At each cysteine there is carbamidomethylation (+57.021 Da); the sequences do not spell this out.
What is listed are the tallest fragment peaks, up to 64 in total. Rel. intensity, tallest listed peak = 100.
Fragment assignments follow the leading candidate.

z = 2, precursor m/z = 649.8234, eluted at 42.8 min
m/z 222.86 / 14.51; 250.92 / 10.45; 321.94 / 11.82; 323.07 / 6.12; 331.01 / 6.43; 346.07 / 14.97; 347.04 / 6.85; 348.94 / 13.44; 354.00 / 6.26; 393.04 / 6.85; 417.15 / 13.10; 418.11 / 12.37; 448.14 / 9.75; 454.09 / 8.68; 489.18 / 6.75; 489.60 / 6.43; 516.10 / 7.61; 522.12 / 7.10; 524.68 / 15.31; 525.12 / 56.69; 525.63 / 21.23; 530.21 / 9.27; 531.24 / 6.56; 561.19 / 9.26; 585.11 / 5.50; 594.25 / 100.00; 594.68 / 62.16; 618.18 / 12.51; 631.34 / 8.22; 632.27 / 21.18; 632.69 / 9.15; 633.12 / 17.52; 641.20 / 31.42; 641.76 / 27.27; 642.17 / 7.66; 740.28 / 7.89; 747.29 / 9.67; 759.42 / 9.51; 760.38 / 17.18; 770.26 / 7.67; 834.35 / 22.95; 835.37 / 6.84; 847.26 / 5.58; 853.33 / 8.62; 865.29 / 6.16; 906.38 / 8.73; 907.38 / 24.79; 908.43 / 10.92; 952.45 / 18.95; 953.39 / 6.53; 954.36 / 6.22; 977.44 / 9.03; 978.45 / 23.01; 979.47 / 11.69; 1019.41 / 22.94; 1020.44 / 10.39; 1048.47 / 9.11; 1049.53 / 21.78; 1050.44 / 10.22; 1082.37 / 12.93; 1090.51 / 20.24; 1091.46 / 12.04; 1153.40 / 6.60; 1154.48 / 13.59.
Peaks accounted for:
250.92  b2+
321.94  b3+
346.07  y4+
393.04  b4+
417.15  y5+
489.18  y10++
522.12  b5-H2O+
525.12  y11++
530.21  y6+
631.34  y7+
641.20  p-H2O++
759.42  y8+
865.29  b8-NH3+
906.38  y9+
977.44  y10+
1048.47  y11+
Proposed sequence: SYAAM(ox)QTIAGAAK [99%]
Monoisotopic mass: 1297.6336 Da
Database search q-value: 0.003
Specificity: one end was not made by the enzyme

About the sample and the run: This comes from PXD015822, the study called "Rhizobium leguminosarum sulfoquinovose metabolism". Species: Rhizobium cf. leguminosarum. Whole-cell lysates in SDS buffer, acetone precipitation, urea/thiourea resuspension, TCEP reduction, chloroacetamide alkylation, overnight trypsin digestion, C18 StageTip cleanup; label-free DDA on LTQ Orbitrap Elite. Enzyme: trypsin. Mass spectrometer: LTQ Orbitrap Elite. Fragmentation method: CID. The fragment scans are low resolution (about ±0.5 m/z).